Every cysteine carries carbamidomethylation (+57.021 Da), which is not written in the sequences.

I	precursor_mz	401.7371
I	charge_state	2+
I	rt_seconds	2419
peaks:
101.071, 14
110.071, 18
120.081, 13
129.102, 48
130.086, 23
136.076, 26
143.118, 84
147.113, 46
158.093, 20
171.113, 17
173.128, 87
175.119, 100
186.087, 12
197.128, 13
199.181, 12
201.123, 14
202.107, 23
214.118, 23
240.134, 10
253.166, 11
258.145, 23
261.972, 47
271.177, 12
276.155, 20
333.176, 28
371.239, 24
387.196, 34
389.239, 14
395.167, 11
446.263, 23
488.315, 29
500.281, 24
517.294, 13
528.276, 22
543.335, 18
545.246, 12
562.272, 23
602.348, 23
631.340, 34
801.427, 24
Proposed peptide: TVNVLEK
Chance of being right: 99%
Elemental formula: C35H63N9O12 | Theoretical neutral mass: 801.4596 Da | Precursor mass error: +0.0 ppm | Bond coverage: 4 of 6 | Observed mass: 801.460 Da | Stretches of unproven order: T1-V2, N3-V4
Assignments:
y1-H2O 129.10
y1-NH3 130.09
y1 147.11
a2 173.13
b2 201.12
y2-H2O 258.15
y2 276.16
y3 389.24
y5 602.35

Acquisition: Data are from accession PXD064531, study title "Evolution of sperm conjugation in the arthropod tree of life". Proteins were subjected to digestion with trypsin. The instrument used was Orbitrap Fusion Lumos.